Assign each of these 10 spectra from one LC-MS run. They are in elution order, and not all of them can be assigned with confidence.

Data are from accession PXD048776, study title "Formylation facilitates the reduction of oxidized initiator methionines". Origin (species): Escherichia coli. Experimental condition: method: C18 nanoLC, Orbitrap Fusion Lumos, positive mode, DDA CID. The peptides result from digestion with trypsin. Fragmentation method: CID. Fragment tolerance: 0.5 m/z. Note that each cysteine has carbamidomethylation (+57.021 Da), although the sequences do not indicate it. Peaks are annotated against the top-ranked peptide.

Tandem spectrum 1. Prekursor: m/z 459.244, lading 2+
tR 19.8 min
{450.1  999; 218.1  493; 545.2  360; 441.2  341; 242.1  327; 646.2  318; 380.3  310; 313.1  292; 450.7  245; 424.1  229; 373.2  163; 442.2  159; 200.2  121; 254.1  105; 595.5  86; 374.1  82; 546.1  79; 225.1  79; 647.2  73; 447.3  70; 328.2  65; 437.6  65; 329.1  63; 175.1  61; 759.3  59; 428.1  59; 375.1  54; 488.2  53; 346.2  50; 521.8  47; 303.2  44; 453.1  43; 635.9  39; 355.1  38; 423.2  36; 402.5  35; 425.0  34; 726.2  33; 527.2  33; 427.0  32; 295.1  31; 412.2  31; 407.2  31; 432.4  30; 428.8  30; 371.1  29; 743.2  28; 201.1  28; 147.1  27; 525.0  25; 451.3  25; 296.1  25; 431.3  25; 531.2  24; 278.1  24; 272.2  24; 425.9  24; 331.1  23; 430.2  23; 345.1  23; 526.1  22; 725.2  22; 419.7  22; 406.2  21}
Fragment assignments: 175.1: y1 +R, 303.2: y2 +Q, 374.1: y3 +A, 488.2: y4 +N, 545.2: y5 +G, 646.2: y6 +T, 759.3: y7 +L, 380.3: y7++, 272.2: b3 +GTL, 373.2: b4 +T, 430.2: b5 +G, 743.2: b8 +NAQ, 254.1: b3-H2O, 355.1: b4-H2O, 412.2: b5-H2O, 725.2: b8-H2O, 726.2: b8-NH3, 450.1: precursor-H2O++, 546.1: y5 M+1, 647.2: y6 M+1
Suggested sequence: GTLTGNAQR
Confidence: 99%
Alternative assignments: none

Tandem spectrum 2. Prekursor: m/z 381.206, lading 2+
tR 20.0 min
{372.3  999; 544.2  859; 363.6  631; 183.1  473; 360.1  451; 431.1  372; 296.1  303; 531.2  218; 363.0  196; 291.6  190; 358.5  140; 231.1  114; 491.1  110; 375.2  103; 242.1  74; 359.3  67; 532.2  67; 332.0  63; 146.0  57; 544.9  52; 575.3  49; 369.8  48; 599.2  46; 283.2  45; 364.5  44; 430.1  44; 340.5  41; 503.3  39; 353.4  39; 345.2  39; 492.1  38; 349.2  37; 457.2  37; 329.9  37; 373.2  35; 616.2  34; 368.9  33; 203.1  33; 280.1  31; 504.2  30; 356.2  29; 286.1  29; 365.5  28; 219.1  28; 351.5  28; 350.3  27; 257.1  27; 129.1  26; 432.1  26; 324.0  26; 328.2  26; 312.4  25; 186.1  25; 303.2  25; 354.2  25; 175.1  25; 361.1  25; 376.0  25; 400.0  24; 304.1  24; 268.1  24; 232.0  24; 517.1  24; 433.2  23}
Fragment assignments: -
Suggested sequence: unidentified

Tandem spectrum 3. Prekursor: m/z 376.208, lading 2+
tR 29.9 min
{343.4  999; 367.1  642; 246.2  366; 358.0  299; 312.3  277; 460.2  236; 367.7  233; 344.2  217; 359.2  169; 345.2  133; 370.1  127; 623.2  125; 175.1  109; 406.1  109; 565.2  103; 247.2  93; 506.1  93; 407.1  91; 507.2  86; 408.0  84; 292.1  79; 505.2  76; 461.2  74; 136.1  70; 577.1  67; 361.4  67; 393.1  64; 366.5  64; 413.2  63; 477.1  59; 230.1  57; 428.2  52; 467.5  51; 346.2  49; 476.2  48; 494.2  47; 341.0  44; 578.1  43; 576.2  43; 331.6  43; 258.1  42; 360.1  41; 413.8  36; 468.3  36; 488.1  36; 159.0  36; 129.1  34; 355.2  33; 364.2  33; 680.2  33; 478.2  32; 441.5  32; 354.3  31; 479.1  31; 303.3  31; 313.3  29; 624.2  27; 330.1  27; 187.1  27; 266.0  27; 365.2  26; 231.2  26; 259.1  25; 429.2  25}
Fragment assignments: 175.1: y1 +R, 246.2: y2 +A, 460.2: y4 +TI, 623.2: y5 +Y, 312.3: y5++, 680.2: y6 +G, 129.1: b2 +AG, 292.1: b3 +Y, 393.1: b4 +T, 506.1: b5 +I, 577.1: b6 +A, 488.1: b5-H2O, 367.1: precursor-H2O++, 136.1: imm. Y, 461.2: y4 M+1, 624.2: y5 M+1
Suggested sequence: AGYTIAR
Confidence: 99%
Alternative assignments: none

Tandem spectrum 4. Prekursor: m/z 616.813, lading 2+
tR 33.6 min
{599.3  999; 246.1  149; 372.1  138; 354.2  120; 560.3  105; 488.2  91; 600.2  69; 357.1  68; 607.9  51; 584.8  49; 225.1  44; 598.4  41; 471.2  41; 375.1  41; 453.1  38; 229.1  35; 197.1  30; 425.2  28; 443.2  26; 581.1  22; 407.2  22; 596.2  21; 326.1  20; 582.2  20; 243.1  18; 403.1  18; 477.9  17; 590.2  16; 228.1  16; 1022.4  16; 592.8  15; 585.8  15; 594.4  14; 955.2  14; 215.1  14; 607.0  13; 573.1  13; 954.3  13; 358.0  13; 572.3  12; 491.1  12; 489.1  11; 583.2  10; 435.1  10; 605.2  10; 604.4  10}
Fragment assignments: 560.3: y10++, 372.1: y3-H2O, 607.9: precursor-H2O++
Suggested sequence: LPADM(+15.99)VVTNEK
Confidence: 90%
Alternative assignments: none

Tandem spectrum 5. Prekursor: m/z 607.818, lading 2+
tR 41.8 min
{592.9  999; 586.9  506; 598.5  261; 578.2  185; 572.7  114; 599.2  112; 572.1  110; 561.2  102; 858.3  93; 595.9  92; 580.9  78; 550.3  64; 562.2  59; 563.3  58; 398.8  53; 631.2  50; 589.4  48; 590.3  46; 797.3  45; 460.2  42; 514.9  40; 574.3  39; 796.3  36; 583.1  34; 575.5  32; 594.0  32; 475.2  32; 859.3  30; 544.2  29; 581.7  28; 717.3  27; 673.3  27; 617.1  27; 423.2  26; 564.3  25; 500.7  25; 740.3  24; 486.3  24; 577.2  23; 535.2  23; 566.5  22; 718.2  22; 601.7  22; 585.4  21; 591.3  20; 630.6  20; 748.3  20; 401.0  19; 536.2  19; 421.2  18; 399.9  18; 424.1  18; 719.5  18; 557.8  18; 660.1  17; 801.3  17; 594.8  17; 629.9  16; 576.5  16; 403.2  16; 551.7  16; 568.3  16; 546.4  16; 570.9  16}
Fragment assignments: 475.2: y3 +YHR, 574.3: y4 +V, 673.3: y5 +V, 858.3: y7 +GQ, 740.3: b8, 859.3: y7 M+1
Suggested sequence: DAGIGQVVYHR
Confidence: 90%
Alternative assignments: none

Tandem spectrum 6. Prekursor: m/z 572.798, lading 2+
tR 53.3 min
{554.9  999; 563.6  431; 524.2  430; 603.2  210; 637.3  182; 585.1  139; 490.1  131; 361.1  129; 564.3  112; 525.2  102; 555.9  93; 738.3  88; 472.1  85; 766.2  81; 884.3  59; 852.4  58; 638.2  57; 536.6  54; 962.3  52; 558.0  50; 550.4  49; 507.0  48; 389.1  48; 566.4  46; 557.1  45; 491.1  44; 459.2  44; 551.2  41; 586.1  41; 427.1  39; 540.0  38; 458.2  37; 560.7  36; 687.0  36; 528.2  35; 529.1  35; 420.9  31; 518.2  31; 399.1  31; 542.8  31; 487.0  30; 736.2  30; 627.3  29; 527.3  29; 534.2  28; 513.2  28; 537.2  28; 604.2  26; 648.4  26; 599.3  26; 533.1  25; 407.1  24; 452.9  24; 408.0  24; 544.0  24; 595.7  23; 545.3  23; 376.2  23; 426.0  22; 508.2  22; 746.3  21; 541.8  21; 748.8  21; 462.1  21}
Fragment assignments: 361.1: y3 +TIK, 524.2: y4 +Y, 637.3: y5 +I, 738.3: y6 +T, 852.4: y7 +N, 407.1: b3 +EYN, 389.1: b3-H2O, 490.1: b4-H2O, 603.2: b5-H2O, 766.2: b6-H2O, 563.6: precursor-H2O++, 525.2: y4 M+1, 638.2: y5 M+1
Suggested sequence: EYNTIYTIK
Confidence: 99%
Alternative assignments: none

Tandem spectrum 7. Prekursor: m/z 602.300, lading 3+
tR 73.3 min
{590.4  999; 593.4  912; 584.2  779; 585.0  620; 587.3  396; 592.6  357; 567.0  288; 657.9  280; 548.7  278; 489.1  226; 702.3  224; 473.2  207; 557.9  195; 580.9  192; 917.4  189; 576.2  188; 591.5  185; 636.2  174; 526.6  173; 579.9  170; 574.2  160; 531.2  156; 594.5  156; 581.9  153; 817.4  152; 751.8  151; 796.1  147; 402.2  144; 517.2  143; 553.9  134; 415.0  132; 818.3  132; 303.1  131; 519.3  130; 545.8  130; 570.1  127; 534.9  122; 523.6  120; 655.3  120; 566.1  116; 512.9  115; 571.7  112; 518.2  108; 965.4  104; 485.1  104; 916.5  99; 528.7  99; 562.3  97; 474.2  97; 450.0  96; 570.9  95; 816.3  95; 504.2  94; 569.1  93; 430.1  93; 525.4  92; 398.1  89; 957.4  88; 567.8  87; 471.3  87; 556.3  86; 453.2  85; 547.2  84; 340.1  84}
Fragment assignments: 303.1: y2 +QR, 402.2: y3 +V, 473.2: y4 +A, 636.2: y5 +Y, 528.7: y9++, 534.9: b10++, 702.3: b13++ +TYA, 751.8: b14++ +V, 574.2: b5-NH3
Suggested sequence: YDALQGTAFTTYAVQR
Confidence: 90%
Alternative assignments: none

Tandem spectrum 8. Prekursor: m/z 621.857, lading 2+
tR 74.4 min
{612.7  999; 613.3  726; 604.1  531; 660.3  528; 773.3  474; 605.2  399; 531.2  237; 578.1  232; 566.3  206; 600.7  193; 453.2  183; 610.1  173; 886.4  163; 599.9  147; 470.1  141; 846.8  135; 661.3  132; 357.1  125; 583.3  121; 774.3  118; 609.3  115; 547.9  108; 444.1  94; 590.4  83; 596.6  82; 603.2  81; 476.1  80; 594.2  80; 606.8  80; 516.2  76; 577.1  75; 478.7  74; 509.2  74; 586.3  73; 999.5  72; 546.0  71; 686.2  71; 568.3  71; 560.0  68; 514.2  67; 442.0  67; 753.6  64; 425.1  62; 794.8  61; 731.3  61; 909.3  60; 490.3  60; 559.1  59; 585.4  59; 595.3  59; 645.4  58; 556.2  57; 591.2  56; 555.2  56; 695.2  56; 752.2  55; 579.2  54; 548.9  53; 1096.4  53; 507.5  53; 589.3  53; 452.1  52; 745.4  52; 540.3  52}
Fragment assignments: 444.1: y4, 531.2: y5 +S, 660.3: y6 +E, 773.3: y7 +I, 886.4: y8 +L, 999.5: y9 +L, 357.1: b3 +QDL, 470.1: b4 +L, 583.3: b5 +I, 514.2: y5-NH3, 1096.4: y10-H2O, 452.1: b4-H2O, 453.2: b4-NH3, 566.3: b5-NH3, 695.2: b6-NH3, 555.2: a5, 612.7: precursor-H2O++, 661.3: y6 M+1, 774.3: y7 M+1
Suggested sequence: QDLLIESGIVR
Confidence: 99%
Alternative assignments: none

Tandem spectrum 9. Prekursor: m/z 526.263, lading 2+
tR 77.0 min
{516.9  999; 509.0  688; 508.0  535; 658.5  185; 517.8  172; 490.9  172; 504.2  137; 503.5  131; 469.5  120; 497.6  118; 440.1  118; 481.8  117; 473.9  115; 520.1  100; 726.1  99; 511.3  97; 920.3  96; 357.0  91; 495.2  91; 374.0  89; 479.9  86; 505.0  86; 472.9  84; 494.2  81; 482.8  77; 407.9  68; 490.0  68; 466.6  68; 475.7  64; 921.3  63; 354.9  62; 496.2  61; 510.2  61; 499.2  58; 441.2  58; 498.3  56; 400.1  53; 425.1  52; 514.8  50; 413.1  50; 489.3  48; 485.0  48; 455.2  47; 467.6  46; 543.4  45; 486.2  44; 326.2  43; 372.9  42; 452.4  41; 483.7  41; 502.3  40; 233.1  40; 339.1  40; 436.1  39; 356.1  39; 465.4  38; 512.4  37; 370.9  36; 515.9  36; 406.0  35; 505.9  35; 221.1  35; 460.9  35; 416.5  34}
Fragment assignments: -
Suggested sequence: no reliable match

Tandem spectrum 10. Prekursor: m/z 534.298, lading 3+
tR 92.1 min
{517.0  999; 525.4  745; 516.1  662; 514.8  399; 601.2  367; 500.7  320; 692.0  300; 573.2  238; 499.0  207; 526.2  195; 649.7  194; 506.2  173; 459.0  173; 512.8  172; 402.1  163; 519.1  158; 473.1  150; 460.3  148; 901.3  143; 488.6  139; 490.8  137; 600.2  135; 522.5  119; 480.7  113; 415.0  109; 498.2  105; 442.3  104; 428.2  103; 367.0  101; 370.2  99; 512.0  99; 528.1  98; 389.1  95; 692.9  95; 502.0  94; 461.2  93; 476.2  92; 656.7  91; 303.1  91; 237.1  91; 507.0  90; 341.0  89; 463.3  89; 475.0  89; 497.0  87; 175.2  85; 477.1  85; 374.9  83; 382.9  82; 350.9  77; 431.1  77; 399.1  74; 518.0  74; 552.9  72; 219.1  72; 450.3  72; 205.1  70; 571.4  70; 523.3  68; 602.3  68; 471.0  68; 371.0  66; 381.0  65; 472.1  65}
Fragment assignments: 175.2: y1 +R, 303.1: y2 +Q, 402.1: y3 +V, 473.1: y4 +A, 237.1: y4++, 601.2: y5 +Q, 450.3: y8++ +QAV, 514.8: y9++ +E, 571.4: y10++ +I, 656.7: y12++ +VA, 692.0: y13++ +A, 219.1: b2 +AF, 389.1: b4 +AV, 573.2: b6 +AI, 901.3: b9 +EQA, 500.7: b10++ +V, 600.2: b12++ +QA, 649.7: b13++ +V, 602.3: y5 M+1
Suggested sequence: AFAVAIEQAVQAVQR
Confidence: 99%
Alternative assignments: none